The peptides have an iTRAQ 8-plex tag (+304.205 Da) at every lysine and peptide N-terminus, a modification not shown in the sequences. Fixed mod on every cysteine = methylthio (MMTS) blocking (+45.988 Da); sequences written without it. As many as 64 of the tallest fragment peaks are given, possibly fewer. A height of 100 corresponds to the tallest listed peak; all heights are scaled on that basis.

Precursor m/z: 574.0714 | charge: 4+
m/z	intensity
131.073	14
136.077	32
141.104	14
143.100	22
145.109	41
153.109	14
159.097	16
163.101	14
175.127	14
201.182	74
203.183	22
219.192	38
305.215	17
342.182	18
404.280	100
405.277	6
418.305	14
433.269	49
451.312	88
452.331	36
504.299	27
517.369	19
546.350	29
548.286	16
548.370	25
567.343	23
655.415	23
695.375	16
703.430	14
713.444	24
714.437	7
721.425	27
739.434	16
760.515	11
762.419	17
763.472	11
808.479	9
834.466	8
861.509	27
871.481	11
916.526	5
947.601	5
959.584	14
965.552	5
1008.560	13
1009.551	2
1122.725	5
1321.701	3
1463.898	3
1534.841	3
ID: VYATILNAGTNTDGFK
Confidence in the match: strong
Mods: only the fixed ones | Monoisotopic mass: 2292.2575 Da | Intensity explained: 31% | Backbone bonds with an ion: 6 of 15 | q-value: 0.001 | Protein match: Fatty acid synthase (FASN, P49327) | Protein positions: 242-257 | Taxon: Homo sapiens | Neutral mass: 2292.256 Da | Stretches of unproven order: A3-T4, I5-N11, T12-D13, G14-F15
Ion assignments:
* 404.280 = b(1)
* 451.312 = y(1)
* 136.077 = imm Y
* 721.425 = b(4)-H2O
* 567.343 = b(2)
* 655.415 = y(3)
* 739.434 = b(4)
* 871.481 = y(5)
* 947.601 = b(6)-H2O

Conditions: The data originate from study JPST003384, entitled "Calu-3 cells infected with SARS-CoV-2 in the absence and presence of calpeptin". This one is from Homo sapiens. Sample conditions: strain: Calu-3; material: cells. The protease used was trypsin. Instrument | TripleTOF 5600.